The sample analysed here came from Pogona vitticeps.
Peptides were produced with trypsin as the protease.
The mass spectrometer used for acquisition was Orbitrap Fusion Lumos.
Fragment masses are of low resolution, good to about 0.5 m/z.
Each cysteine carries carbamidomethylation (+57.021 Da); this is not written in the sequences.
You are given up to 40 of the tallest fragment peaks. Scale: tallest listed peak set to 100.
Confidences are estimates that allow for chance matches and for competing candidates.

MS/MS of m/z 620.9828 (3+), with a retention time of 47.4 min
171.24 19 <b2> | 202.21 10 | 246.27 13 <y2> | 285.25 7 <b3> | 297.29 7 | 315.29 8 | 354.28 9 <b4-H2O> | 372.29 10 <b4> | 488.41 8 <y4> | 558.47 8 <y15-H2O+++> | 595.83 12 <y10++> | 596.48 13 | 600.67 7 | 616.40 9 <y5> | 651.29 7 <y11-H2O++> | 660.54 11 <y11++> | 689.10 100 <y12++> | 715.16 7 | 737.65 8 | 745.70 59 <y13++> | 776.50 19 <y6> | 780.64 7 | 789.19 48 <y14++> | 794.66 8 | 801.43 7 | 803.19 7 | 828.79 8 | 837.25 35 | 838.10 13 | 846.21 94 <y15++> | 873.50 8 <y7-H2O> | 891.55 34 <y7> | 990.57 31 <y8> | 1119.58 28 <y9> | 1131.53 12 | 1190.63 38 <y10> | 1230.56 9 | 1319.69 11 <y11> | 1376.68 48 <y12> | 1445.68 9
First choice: AVNSLGEAEVDCKLEVK
Confidence: 99%
Formula: C78H133N21O29S; Matched intensity: 78%; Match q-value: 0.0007; Species: Pogona vitticeps; Precursor neutral mass: 1859.927 Da; Stretches of unproven order: A1-V2, L14-E15, V16-K17